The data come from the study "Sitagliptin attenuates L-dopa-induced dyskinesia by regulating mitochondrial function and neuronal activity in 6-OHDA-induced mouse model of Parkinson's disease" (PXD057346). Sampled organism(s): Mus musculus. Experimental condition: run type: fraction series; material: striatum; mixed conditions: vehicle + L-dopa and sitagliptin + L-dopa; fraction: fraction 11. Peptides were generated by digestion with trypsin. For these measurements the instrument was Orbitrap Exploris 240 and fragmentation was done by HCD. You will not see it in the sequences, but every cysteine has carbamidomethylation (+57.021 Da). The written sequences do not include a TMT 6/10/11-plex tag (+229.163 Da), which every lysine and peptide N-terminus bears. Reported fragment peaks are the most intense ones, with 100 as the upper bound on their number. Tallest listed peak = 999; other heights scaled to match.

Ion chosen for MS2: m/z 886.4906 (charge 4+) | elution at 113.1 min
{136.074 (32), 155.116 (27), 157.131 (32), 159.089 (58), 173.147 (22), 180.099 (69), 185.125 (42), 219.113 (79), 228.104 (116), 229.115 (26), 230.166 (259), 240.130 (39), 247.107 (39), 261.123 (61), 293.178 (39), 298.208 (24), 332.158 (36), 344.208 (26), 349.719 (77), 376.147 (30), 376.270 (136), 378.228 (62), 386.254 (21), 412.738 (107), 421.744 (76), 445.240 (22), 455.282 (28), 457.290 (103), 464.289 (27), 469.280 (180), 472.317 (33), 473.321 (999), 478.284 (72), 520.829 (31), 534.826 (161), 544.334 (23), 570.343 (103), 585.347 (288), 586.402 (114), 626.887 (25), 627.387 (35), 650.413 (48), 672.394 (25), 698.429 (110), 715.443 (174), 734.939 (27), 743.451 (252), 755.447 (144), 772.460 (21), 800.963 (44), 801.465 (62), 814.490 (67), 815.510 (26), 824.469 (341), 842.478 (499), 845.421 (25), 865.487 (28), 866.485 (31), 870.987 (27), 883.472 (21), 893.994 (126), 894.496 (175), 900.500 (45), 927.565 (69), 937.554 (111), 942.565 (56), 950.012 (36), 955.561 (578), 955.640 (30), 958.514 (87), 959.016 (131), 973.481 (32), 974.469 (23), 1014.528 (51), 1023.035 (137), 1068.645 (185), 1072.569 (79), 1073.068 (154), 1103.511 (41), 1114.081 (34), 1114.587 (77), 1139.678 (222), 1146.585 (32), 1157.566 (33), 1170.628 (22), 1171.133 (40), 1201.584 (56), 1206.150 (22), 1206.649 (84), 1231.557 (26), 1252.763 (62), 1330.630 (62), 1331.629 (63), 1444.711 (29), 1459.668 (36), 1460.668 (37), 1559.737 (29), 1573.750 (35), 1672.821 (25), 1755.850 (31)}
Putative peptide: NIQLGSLIALM[+15.9949]VEEGEDWKQVEIPK
Posterior probability: 99%
Formula: C151[13C]12H267N34[15N]3O47S; Precursor mass error: -9.6 ppm; Bonds covered: 23 of 24; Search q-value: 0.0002; Protein match: Pyruvate dehydrogenase protein X component, mitochondrial (Pdhx, Q8BKZ9); Residues: 121-145; Observed mass: 3541.933 Da
Explained peaks: 157.131 is internal IA-CO, 159.089 is immonium W, 185.125 is internal IA, 219.113 is internal M[+15.9949]V-CO, 229.115 is internal VE, 230.166 is whole tag, 247.107 is internal M[+15.9949]V, 261.123 is internal LM[+15.9949], 298.208 is internal LIA, 332.158 is internal ALM[+15.9949], 344.208 is b1, 376.147 is internal M[+15.9949]VE, 376.270 is y1, 445.240 is internal IALM[+15.9949], 457.290 is b2, 473.321 is y2, 544.334 is internal WK, 585.347 is b3, 586.402 is y3, 650.413 is y7++, 672.394 is internal WKQ, 698.429 is b4, 715.443 is y4, 734.939 is y8-NH3++, 743.451 is y8++, 755.447 is b5, 800.963 is y9++, 801.465 is y9++ isotope, 814.490 is a6, 824.469 is b6-H2O, 842.478 is b6, 865.487 is y10++, 893.994 is y11++, 894.496 is y11++ isotope, 927.565 is a7, 937.554 is b7-H2O, 942.565 is y6, 955.561 is b7, 958.514 is y12++, 959.016 is y12++ isotope, 1014.528 is y13-NH3++, 1023.035 is y13++, 1068.645 is b8, 1072.569 is y14++, 1073.068 is y14++ isotope, 1139.678 is b9, 1252.763 is b10